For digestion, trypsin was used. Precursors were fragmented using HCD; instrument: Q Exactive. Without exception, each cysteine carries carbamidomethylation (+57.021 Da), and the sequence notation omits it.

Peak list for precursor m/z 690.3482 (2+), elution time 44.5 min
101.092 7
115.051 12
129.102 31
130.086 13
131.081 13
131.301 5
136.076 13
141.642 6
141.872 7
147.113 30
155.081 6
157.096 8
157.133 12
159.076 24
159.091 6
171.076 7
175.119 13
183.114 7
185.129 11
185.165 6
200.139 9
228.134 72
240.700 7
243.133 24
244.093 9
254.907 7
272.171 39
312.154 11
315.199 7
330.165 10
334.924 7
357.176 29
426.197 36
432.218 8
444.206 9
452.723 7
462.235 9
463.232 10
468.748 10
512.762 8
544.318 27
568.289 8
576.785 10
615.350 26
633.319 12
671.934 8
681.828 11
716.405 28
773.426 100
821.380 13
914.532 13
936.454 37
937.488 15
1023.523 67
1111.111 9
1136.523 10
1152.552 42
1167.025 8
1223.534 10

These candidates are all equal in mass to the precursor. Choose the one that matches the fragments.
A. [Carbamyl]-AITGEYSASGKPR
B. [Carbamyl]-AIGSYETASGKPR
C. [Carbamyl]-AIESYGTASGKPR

Selected: C, [Carbamyl]-AIESYGTASGKPR. Count of matched b and y ions: 9 for A, 10 for B and 15 for C.

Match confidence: highly likely, 85%
Matched peaks: b(1) at 115.051, GT-CO internal at 131.081, imm(Y) at 136.076, GT internal at 159.076, y(1) at 175.119, a(2) at 200.139, b(2) at 228.134, IE internal at 243.133, y(2) at 272.171, IES-H2O internal at 312.154, IES internal at 330.165, b(3) at 357.176, b(4)-H2O at 426.197, b(4) at 444.206, y(9)^2 at 468.748, y(5) at 544.318, y(11)^2 at 576.785, y(6) at 615.350, y(12)^2 at 633.319, prec-NH3^2 at 681.828, y(7) at 716.405, y(8) at 773.426, y(10) at 1023.523, y(11) at 1152.552